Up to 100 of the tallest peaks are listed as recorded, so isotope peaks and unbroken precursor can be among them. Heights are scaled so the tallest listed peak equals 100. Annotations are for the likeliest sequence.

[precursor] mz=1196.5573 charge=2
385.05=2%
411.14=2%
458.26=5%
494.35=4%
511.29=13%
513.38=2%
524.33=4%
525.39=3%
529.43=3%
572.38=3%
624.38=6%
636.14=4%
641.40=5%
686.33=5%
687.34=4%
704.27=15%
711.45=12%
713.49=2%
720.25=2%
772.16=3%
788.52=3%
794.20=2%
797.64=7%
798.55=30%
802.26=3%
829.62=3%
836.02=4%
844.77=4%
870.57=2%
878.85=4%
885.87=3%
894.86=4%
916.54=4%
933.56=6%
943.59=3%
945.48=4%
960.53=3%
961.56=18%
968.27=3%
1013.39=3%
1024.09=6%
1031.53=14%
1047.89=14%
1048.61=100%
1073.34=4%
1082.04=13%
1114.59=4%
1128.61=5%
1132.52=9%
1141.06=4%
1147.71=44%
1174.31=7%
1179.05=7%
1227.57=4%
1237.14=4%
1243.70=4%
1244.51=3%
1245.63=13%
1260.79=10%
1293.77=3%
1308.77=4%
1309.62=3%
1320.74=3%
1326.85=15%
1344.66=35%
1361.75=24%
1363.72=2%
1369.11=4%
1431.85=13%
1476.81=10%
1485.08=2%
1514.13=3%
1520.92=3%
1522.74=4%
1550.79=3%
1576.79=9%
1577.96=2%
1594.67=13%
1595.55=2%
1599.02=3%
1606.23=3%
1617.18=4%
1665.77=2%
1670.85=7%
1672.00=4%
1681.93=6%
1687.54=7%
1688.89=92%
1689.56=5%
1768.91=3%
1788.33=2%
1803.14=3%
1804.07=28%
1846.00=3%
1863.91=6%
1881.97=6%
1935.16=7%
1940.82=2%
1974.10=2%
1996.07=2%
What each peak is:
ion	m/z
b4+	458.26
y4-NH3+	494.35
y4+	511.29
b5-NH3+	572.38
y5+	624.38
b6-H2O+	686.33
b6+	704.27
y6+	711.45
y7+	798.55
b8+	916.54
y8-H2O+	943.59
y8+	961.56
b9-H2O+	1013.39
b9+ or y9-NH3+	1031.53
y9+	1048.61
y19++	1082.04
b10-H2O+	1114.59
b10+	1132.52
y10+	1147.71
b11-H2O+	1227.57
y11-NH3+	1243.70
y11-NH3+ iso1	1244.51
b11+	1245.63
y11+	1260.79
b12+	1344.66
y12+	1361.75
b13+	1431.85
y13+	1476.81
b14-H2O+	1576.79
b14-H2O+ iso1	1577.96
b14+	1594.67
b14+ iso1	1595.55
y15-H2O+	1670.85
y15-H2O+ iso1	1672.00
b15+	1681.93
y15+	1688.89
b16+	1768.91
y16+	1804.07
b17-H2O+	1863.91
b17+	1881.97
Hits: {"TQLDMDPDDTIVSYSSIQNNK[Label:13C(6)15N(2)]": "99%"}
Calculated mass: 2391.0991 Da | Intensity explained: 71% | Cleavages seen: 14 of 20 | Protein: Probable GTP-binding protein EngB (engB, A6QHK7) | Position in protein: 163-183 | Species: Staphylococcus aureus | Observed mass: 2391.100 Da

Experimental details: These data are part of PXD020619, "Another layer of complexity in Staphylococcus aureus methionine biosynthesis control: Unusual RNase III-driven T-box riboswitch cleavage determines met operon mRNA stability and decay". Sample origin: Staphylococcus aureus subsp. aureus str. Newman. Sample conditions: strain: Newman; material: cells; medium: chemically defined medium without methionine; treatment: methionine addition after methionine deprivation; dose: 10 mM methionine. The peptides come from proteins digested with trypsin. MS2 resolution: low (0.5 m/z tolerance).